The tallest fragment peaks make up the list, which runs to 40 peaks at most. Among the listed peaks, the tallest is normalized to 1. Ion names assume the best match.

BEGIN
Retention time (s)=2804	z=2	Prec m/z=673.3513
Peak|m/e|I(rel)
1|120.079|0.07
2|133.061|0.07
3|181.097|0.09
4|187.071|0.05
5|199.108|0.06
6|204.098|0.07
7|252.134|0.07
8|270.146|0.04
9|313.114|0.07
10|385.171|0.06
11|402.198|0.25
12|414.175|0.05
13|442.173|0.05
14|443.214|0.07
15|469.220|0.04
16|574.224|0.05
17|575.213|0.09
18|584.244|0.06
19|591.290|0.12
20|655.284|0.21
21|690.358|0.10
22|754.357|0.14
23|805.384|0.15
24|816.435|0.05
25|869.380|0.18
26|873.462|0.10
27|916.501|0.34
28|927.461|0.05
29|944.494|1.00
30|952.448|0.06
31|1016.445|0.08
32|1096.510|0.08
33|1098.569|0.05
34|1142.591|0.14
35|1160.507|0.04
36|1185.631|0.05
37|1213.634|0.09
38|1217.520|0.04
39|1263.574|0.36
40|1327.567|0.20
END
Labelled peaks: {"133.061": "y1+ +N", "204.098": "y2+ +A", "402.198": "y4+ +PT", "187.071": "b2+ +DA", "816.435": "b7+", "873.462": "b8+ +G", "944.494": "b9+ +A", "1142.591": "b11+ +PT", "1213.634": "b12+ +A", "385.171": "y4-NH3+", "927.461": "b9-NH3+", "916.501": "a9+", "1185.631": "a12+", "181.097": "internal PT-H2O", "199.108": "internal PT", "252.134": "internal APT-H2O", "270.146": "internal APT", "120.079": "imm F"}
Ranked matches:
* DAVLRFNGAPTAN, probability 99%
PTMs: none | Chemical formula: C58H92N18O19 | Theoretical neutral mass: 1344.6786 Da | Precursor mass error: +7.0 ppm | Intensity explained: 54% | Cleavages seen: 6 of 12 | Source protein: Beta-galactoside alpha-2,6-sialyltransferase 1 (ST6GAL1, P15907) | Protein positions: 206-218

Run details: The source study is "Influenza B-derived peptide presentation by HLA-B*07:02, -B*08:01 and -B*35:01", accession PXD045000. The sample analysed here came from Homo sapiens. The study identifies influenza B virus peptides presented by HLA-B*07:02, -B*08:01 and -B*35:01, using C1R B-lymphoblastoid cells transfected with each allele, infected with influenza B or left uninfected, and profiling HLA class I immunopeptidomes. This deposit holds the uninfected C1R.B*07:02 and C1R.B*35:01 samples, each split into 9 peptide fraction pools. Sample conditions: strain: C1R.B*35:01; material: B-lymphoblastoid cells; genotype: transfected with HLA-B*35:01; treatment: uninfected; extract: HLA class I peptides immunopurified with W6/32 antibody; fraction: pool 5. Prep note: protease digestion skipped. Mass spectrometer: Q Exactive.